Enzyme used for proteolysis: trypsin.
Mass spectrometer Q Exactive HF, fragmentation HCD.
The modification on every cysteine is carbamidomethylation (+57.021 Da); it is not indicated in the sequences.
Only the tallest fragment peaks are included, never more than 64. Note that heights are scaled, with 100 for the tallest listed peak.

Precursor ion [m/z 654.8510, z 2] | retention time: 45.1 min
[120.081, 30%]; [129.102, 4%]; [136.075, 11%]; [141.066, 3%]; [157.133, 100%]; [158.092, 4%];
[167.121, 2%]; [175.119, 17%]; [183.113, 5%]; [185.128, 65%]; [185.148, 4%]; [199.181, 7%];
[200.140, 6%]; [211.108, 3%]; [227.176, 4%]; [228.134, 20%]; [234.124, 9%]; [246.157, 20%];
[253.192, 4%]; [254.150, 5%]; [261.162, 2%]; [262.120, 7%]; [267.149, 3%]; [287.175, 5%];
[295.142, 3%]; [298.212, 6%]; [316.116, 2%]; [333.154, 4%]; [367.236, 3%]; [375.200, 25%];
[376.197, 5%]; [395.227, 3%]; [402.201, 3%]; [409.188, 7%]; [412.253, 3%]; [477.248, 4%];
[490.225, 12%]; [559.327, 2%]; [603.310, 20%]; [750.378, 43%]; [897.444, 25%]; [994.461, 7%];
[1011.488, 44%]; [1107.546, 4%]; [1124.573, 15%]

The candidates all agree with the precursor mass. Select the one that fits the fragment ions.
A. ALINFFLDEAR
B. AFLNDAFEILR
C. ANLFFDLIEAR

Answer: A
Tally of matched b and y ions: 13 for A, 1 for B and 3 for C.

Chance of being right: 99%
Assigned peaks:
175.119 → y1
246.157 → y2
375.200 → y3
490.225 → y4
603.310 → y5
750.378 → y6
897.444 → y7
1011.488 → y8
1124.573 → y9
185.128 → b2
298.212 → b3
412.253 → b4
559.327 → b5
158.092 → y1-NH3
994.461 → y8-NH3
1107.546 → y9-NH3
395.227 → b4-NH3
157.133 → a2
199.181 → int. LI-CO
200.140 → int. IN-CO
227.176 → int. LI
228.134 → int. IN
234.124 → int. NF-CO
261.162 → int. FL
262.120 → int. NF
267.149 → int. FF-CO
295.142 → int. FF
316.116 → int. DEA
409.188 → int. NFF
120.081 → immonium F